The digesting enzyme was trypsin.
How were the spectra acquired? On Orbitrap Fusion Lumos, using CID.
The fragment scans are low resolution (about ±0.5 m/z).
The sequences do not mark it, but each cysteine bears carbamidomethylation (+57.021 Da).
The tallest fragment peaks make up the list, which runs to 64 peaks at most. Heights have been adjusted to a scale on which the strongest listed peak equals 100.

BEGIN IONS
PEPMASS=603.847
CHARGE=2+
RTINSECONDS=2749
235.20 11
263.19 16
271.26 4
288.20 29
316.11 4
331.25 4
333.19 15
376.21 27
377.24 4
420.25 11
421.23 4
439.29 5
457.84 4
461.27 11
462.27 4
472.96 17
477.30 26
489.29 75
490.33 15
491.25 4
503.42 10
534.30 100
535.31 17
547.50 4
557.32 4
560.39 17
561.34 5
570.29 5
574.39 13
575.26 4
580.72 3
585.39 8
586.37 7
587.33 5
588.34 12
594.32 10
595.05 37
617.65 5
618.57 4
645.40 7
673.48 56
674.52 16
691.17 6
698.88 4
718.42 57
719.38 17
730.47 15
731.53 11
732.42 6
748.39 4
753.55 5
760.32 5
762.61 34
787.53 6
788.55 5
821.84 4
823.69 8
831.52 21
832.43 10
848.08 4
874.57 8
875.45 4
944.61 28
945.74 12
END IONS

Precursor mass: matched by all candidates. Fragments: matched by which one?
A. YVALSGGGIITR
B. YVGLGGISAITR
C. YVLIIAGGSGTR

It's C: YVLIIAGGSGTR.

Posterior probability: 0.99
Fragment annotation:
a2	235.20
b2	263.19
y3-NH3	316.11
y3	333.19
b3	376.21
b3 iso1	377.24
y4	420.25
y4 iso1	421.23
a4	461.27
y10++	472.96
y5	477.30
b4	489.29
b4 iso1	490.33
y6	534.30
y6 iso1	535.31
a5	574.39
b5-NH3	585.39
y7-NH3	588.34
parent-H2O++	595.05
b6	673.48
b6 iso1	674.52
y8	718.42
y8 iso1	719.38
b7	730.47
b8	787.53
y9	831.52
y9 iso1	832.43
b9	874.57
b9 iso1	875.45
y10	944.61
y10 iso1	945.74